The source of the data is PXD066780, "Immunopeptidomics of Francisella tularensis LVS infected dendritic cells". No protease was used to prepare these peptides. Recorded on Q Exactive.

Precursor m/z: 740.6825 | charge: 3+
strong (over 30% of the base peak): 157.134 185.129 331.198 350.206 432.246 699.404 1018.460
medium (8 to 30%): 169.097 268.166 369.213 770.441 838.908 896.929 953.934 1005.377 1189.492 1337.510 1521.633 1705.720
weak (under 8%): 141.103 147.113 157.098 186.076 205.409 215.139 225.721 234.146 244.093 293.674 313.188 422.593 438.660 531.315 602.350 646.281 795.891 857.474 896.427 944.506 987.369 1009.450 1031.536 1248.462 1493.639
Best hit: AIEDDSGRETDSSSAPAVTPSK, almost certain
PTMs: none | Precursor error: +3.0 ppm | Share of listed intensity explained: 85% | Bonds covered: 15 of 21 | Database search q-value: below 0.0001 | Residues the ladder does not order: A1-I2, S6-D11
Ions assigned:
147.113 → y(1)
234.146 → y(2)
331.198 → y(3)
432.246 → y(4)
531.315 → y(5)
602.350 → y(6)
699.404 → y(7)
350.206 → y(7) 2+
770.441 → y(8)
857.474 → y(9)
944.506 → y(10)
1031.536 → y(11)
838.908 → y(17) 2+
896.427 → y(18) 2+
953.934 → y(19) 2+
1018.460 → y(20) 2+
185.129 → b(2)
1189.492 → b(11)
1521.633 → b(15)
313.188 → y(3)-H2O
157.098 → y(3)-H2O 2+
1009.450 → y(20)-H2O 2+
157.134 → a(2)
1493.639 → a(15)
141.103 → int. AP-CO
169.097 → int. AP
268.166 → int. PAV
369.213 → int. PAVT